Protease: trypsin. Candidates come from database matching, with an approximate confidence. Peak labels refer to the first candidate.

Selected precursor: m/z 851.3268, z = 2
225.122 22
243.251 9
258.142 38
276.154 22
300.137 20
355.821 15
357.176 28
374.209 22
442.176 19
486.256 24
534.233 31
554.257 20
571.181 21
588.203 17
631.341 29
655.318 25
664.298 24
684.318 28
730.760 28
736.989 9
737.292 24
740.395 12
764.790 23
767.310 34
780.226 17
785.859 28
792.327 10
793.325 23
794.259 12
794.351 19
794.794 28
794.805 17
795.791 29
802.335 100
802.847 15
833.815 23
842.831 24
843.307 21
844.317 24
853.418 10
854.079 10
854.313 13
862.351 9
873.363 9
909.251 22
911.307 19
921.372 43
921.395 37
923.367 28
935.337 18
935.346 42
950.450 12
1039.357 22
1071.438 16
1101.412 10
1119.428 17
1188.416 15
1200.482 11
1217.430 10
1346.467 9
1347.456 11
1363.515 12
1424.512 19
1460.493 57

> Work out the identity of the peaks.
802.335 → precursor-H3PO4++
1460.493 → y11
921.372 → y7
258.142 → y2-H2O
534.233 → y4
357.176 → b3
794.794 → y12++
730.760 → y11++
225.122 → b2-NH3
1039.357 → b8
276.154 → y2
554.257 → b5-H3PO4
1119.428 → y9-H3PO4
1217.430 → y9
792.327 → y6

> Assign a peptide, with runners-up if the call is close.
1. IQDQS(+79.97)EEEEEEEK 99%

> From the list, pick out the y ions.
y2, y4, y6, y7, y9, y11 and y12.

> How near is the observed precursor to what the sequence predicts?
Calc. m/z 851.3224, error +5.2 ppm.

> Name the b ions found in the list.
b3 and b8.